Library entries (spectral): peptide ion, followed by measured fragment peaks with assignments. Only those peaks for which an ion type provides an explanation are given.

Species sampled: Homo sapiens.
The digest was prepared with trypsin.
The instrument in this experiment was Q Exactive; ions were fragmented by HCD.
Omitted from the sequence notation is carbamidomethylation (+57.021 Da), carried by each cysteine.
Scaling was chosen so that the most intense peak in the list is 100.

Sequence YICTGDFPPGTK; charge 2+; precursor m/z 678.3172
```text
(120.081 21) (immonium F)
(129.102 28) (y1-H2O)
(133.043 28) (immonium C(cam))
(136.076 100) (immonium Y)
(147.113 4) (y1)
(248.161 4) (y2)
(249.159 96) (a2)
(252.135 4) (internal-PPG)
(277.154 17) (b2)
(305.181 5) (y3)
(320.124 3) (internal-GDF)
(353.182 6) (internal-PPGT)
(384.225 3) (y4-H2O)
(402.234 22) (y4)
(434.132 7) (internal-CTGD)
(437.183 5) (b3)
(481.275 15) (y5-H2O)
(499.287 83) (y5)
(628.340 3) (y6-H2O)
(646.355 31) (y6)
(761.386 5) (y7)
(818.402 18) (y8)
(919.450 15) (y9)
(1079.480 23) (y10)
```
Probability: 0.99

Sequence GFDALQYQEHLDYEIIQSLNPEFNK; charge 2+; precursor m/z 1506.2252
```text
(120.081 8) (immonium F)
(129.102 8) (y1-H2O)
(147.113 7) (y1)
(227.102 26) (internal-PE)
(242.149 7) (internal-LQ)
(261.155 11) (y2)
(320.125 10) (b3)
(374.171 18) (internal-PEF)
(391.159 18) (b4)
(408.223 37) (y3)
(488.212 11) (internal-NPEF)
(504.243 9) (b5)
(617.293 8) (y5-NH3)
(634.317 100) (y5)
(748.358 27) (y6)
(861.442 8) (y7)
(948.477 19) (y8)
(1076.534 9) (y9)
(1190.573 19) (y19++)
```
Probability: 0.99

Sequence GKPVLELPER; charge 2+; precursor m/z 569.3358
```text
(102.055 7) (immonium E)
(158.091 8) (y1-NH3)
(169.097 13) (b2-NH3)
(175.119 30) (y1)
(186.124 33) (b2)
(266.151 4) (b3-NH3)
(304.160 2) (y2)
(310.212 14) (internal-PVL)
(365.217 4) (b4-NH3)
(384.187 23) (y3-NH3)
(401.213 25) (y3)
(439.255 14) (internal-PVLE)
(476.775 18) (y8++)
(497.273 2) (y4-NH3)
(514.298 41) (y4)
(643.339 37) (y5)
(756.424 100) (y6)
(855.492 36) (y7)
(952.545 71) (y8)
```
Probability: 0.99

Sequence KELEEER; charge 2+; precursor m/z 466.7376
```text
(101.108 8) (a1)
(102.055 11) (immonium E)
(175.119 44) (y1)
(240.134 15) (b2-H2O)
(287.133 8) (y2-NH3)
(304.160 44) (y2)
(433.205 15) (y3)
(562.248 33) (y4)
(675.329 100) (y5)
(786.364 28) (y6-H2O)
(804.372 90) (y6)
```
Probability: 0.99

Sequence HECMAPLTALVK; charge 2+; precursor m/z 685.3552
```text
(102.055 6) (immonium E)
(104.053 8) (immonium M)
(110.071 100) (immonium H)
(129.102 42) (y1-H2O)
(130.086 24) (y1-NH3)
(147.112 37) (y1)
(175.089 45) (internal-MA-CO)
(183.149 9) (internal-PL-CO)
(185.127 6) (internal-AL)
(203.084 42) (internal-MA)
(211.143 8) (internal-PL)
(228.170 4) (y2-H2O)
(239.113 28) (a2)
(246.180 25) (y2)
(249.097 22) (b2-H2O)
(267.108 52) (b2)
(294.180 25) (internal-PLT-H2O)
(312.190 8) (internal-PLT)
(359.264 9) (y3)
(363.114 6) (internal-CMA)
(363.637 11) (b6++)
(383.228 9) (internal-APLT)
(409.128 5) (b3-H2O)
(427.136 10) (b3)
(430.303 7) (y4)
(461.697 25) (b8-H2O++)
(470.702 13) (b8++)
(496.313 9) (internal-PLTAL)
(497.215 18) (b9-H2O++)
(531.349 7) (y5)
(558.179 9) (b4)
(601.220 6) (a5)
(629.214 53) (b5)
(676.831 4) (p-NH3++)
(741.482 20) (y7)
(812.519 8) (y8)
(839.348 11) (b7)
(922.381 15) (b8-H2O)
(943.559 8) (y9)
(993.421 9) (b9-H2O)
(1011.431 24) (b9)
(1103.595 13) (y10)
(1124.514 12) (b10)
(1125.525 12) (b10 13C)
(1232.630 11) (y11)
```
Probability: 0.99

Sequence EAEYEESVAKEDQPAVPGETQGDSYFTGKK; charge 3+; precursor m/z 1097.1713
```text
(101.071 7) (immonium Q)
(102.055 15) (a1)
(120.081 3) (immonium F)
(129.102 31) (y1-H2O)
(136.076 29) (immonium Y)
(141.102 14) (internal-PA-CO)
(147.113 9) (y1)
(155.081 20) (internal-PG)
(169.097 37) (internal-PA)
(173.092 14) (a2)
(183.076 14) (b2-H2O)
(186.123 8) (internal-GK)
(200.140 3) (internal-AK)
(201.086 18) (b2)
(244.093 3) (internal-DQ)
(259.093 4) (internal-EE)
(265.118 4) (internal-EY-CO)
(268.166 13) (internal-PAV)
(284.123 24) (internal-PGE)
(293.113 18) (internal-EY)
(312.119 15) (b3-H2O)
(330.130 24) (b3)
(332.229 9) (y3)
(364.151 3) (internal-AEY)
(385.169 7) (internal-PGET)
(404.146 3) (internal-EYE-H2O)
(422.154 8) (internal-EYE)
(433.277 15) (y4)
(475.181 10) (b4-H2O)
(493.191 4) (b4)
(501.233 4) (internal-KEDQ)
(513.230 3) (internal-PGETQ)
(604.223 4) (b5-H2O)
(622.229 3) (b5)
(743.399 4) (y6)
(745.814 3) (b13-H2O++)
(748.847 10) (y14-H2O++)
(751.267 3) (b6)
(754.817 4) (b13++)
(757.857 100) (y14++)
(807.385 4) (y15++)
(830.441 16) (y7)
(919.360 4) (b8-H2O)
(937.378 3) (b8)
(990.405 3) (b9-H2O)
(1002.477 17) (y9)
(1008.426 3) (b9)
(1113.505 3) (y10-NH3)
(1130.545 6) (y10)
(1231.584 13) (y11)
(1380.558 8) (b12)
(1390.630 10) (y26-NH3++)
(1400.650 4) (y13-NH3)
(1490.647 3) (b13-H2O)
(1497.686 4) (y14-NH3)
(1508.617 9) (b13)
(1514.710 75) (y14)
(1613.790 3) (y15)
```
Probability: 0.99